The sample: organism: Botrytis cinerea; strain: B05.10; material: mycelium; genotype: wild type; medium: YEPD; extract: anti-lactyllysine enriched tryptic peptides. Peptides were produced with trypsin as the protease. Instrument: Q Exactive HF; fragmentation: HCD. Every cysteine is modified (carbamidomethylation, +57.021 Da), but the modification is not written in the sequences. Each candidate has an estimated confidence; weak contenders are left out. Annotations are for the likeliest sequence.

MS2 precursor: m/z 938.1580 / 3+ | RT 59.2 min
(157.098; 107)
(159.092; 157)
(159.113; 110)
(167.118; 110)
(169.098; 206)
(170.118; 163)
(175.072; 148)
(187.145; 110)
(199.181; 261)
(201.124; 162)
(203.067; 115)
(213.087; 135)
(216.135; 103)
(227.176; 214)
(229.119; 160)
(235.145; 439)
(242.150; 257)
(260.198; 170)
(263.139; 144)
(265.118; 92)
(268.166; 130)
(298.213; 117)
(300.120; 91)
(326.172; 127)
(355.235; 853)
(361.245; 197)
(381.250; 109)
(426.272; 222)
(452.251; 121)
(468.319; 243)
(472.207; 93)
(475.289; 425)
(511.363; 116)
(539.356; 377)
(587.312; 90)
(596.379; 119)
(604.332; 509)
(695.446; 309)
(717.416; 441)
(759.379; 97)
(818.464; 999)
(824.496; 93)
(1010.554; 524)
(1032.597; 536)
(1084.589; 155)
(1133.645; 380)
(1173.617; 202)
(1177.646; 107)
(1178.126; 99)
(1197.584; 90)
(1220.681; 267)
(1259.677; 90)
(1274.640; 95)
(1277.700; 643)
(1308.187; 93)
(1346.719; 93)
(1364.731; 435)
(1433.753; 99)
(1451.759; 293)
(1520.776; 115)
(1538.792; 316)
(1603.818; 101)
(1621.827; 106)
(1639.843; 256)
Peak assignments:
157.10	internal-GV
175.07	internal-SS
199.18	a2
201.12	internal-VE-CO
227.18	b2
229.12	internal-VE
242.15	internal-LQ
260.20	y2
265.12	internal-YT
355.24	b3
361.25	y3
426.27	internal-LQLA
468.32	b4
475.29	y4
511.36	a5
539.36	b5
596.38	b6
604.33	y5
695.45	b7
717.42	y6
818.46	y7
824.50	b8
1010.55	b10
1032.60	y8
1133.65	y9
1173.62	b11
1220.68	y10
1259.68	y11-H2O
1277.70	y11
1346.72	y12-H2O
1364.73	y12
1433.75	y13-H2O
1451.76	y13
1520.78	y14-H2O
1538.79	y14
1621.83	y15-H2O
1639.84	y15
Sequence: LLQLAGVEDAYTSSSGSTK[hydroxyisobutyryl]TLENTLK
Confidence in the match: high
PTMs: hydroxyisobutyrylation on K19
Formula: C121H202N30O46
Precursor mass error: +4.7 ppm
Matched intensity: 76%
Cleavages seen: 22 of 25
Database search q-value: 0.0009
Measured neutral mass: 2811.452 Da